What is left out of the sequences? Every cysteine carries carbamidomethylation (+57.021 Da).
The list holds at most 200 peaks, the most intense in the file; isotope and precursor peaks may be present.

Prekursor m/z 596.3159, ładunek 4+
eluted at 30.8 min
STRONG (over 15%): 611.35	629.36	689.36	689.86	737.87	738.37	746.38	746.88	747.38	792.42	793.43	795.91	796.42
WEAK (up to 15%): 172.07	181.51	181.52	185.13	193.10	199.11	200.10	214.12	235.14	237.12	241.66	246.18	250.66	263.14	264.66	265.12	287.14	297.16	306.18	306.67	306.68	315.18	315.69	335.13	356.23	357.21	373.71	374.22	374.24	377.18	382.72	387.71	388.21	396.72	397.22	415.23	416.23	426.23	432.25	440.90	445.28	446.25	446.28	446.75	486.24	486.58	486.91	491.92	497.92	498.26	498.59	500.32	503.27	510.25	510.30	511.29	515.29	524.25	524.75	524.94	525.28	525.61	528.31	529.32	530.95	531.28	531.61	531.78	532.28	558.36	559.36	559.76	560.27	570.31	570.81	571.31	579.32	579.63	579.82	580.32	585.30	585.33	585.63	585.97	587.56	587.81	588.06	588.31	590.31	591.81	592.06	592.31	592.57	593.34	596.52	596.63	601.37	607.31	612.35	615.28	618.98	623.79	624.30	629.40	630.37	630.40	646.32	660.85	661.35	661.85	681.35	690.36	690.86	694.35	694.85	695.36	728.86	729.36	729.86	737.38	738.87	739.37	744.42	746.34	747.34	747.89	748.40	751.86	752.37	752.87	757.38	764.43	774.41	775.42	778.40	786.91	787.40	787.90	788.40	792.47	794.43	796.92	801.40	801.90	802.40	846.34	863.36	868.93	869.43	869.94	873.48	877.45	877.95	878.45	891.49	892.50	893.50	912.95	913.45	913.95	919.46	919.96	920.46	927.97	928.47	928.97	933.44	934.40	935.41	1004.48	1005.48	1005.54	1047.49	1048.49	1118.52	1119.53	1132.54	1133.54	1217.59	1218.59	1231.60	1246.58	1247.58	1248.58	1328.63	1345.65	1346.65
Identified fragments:
746.38  y13(2+)
746.88  y13(2+) iso1
792.42  b7
689.36  y12(2+)
747.38  y13(2+) iso2
689.86  y12(2+) iso1
629.36  b6
793.43  b7 iso1
611.35  b6-H2O
737.87  y13-NH3(2+)
795.91  y14(2+)
738.37  y13-NH3(2+) iso1
796.42  y14(2+) iso1
660.85  y11(2+)
787.40  y14-NH3(2+)
528.31  b5
579.32  y10(2+)
787.90  y14-NH3(2+) iso1
690.36  y12(2+) iso2
891.49  b8
592.06  precursor-NH3(4+)
387.71  b7-H2O(2+)
445.28  y4
612.35  b6-H2O iso1
774.41  b7-H2O
592.31  precursor-NH3(4+) iso1
796.92  y14(2+) iso2
868.93  y15-NH3(2+)
246.18  y2
415.23  b4
579.82  y10(2+) iso1
892.50  b8 iso1
630.37  b6 iso1
661.35  y11(2+) iso1
591.81  precursor-H2O(4+)
747.89  y13(2+) iso3
869.43  y15-NH3(2+) iso1
315.18  b6(2+)
629.40  y6
794.43  b7 iso2
919.96  y16-NH3(2+) iso1
927.97  y16(2+)
788.40  y14-NH3(2+) iso2
235.14  internal YV-CO
928.47  y16(2+) iso1
738.87  y13-NH3(2+) iso2
558.36  y5
374.24  y3
869.94  y15-NH3(2+) iso2
397.22  b4-H2O
592.57  precursor-NH3(4+) iso2
497.92  y13(3+)
928.97  y16(2+) iso2
306.18  b6-H2O(2+)
690.86  y12(2+) iso3
515.29  y9(2+)
388.21  b7-H2O(2+) iso1
919.46  y16-NH3(2+)
237.12  internal TY-CO
531.28  y14(3+) iso1
529.32  b5 iso1
498.26  y13(3+) iso1
265.12  internal TY
530.95  y14(3+)
661.85  y11(2+) iso2
357.21  y3-NH3
396.72  b7(2+)
775.42  b7-H2O iso1
446.28  y4 iso1
200.10  internal AQ
585.30  y15(3+)
764.43  a7
510.30  b5-H2O
297.16  b3-NH3
585.97  y15(3+) iso2
356.23  y3-H2O
737.38  y13-H2O(2+)
786.91  y14-H2O(2+)
744.42  y7
214.12  internal VN
580.32  y10(2+) iso2
315.69  b6(2+) iso1
739.37  y13-NH3(2+) iso3
630.40  y6 iso1
446.25  b8(2+)
416.23  b4 iso1
913.45  b16(2+) iso1
263.14  internal YV
601.37  a6
920.46  y16-NH3(2+) iso2
1005.54  b9
500.32  a5
306.67  b6-NH3(2+)
893.50  b8 iso2
570.31  y10-H2O(2+)
913.95  b16(2+) iso2
511.29  b5-NH3
498.59  y13(3+) iso2
559.36  y5 iso1
585.63  y15(3+) iso1
377.18  internal YVN
531.61  y14(3+) iso2
912.95  b16(2+)
446.75  b8(2+) iso1
264.66  b5(2+)
306.68  b6-H2O(2+) iso1
571.31  y10-NH3(2+) iso1
570.81  y10-NH3(2+)
440.90  y11(3+)
618.98  y16(3+)
503.27  b9(2+)
287.14  internal GQT
335.13  internal NGY
172.07  internal NG
185.13  internal AL
199.11  b4-H2O(2+)
Matches:
* KGQTLTYVNGYQREDALAQVK	0.99
Modified residues: none | Theoretical neutral mass: 2381.2339 Da | Bonds covered: 15 of 20 | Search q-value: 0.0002 | From protein: RIB72 protein (CHLRE_02g091700v5, Q8LKK4) | Residues: 29-49 | Taxon: Chlamydomonas reinhardtii | Observed mass: 2381.234 Da | Residues whose order the peaks leave open: K1-T4, R13-E14, V20-K21

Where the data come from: Source organism: Chlamydomonas reinhardtii. Recorded for this sample: strain: CC-4422 (dhc1b-3, mt+); genotype: dhc1b-3 temperature-sensitive dynein-2 heavy chain mutant; material: cilia; treatment: 34 °C for 10 hours, in situ DSSO cross-linking; medium: Tris-acetate-phosphate (TAP); extract: DSSO cross-linked peptides, size exclusion chromatography fraction; fraction: SEC C4. Enzymatic digestion was performed using trypsin. The data come from Orbitrap Eclipse.